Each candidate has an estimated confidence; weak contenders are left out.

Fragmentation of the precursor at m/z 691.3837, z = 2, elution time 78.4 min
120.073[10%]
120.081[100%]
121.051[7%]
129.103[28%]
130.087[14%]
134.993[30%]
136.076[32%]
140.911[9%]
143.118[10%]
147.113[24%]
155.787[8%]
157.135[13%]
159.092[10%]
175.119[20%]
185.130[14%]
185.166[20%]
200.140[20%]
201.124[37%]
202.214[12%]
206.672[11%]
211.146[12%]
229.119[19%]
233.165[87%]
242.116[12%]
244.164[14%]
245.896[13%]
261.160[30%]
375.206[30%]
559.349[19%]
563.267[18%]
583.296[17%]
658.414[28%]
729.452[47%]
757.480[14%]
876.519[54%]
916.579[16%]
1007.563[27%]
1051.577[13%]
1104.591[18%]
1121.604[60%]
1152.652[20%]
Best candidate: FINMFAVLDALK (0.99)
Share of listed intensity explained: 63%
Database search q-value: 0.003
Residues the ladder does not order: F1-I2, L8-L11
Assignments: 147.113 y1 | 559.349 y5 | 658.414 y6 | 729.452 y7 | 876.519 y8 | 1007.563 y9 | 1121.604 y10 | 261.160 b2 | 375.206 b3 | 129.103 y1-18 | 130.087 y1-17 | 233.165 a2 | 157.135 internal AL-28 | 185.130 internal AL | 201.124 internal LD-28 | 229.119 internal LD | 120.081 immonium F

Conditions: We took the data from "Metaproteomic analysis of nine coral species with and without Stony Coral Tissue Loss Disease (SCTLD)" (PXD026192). Sample details: organism: Diploria labyrinthiformis; material: coral nubbin (tissue with skeleton). Digest: trypsin. For these measurements the instrument was Orbitrap Fusion Lumos.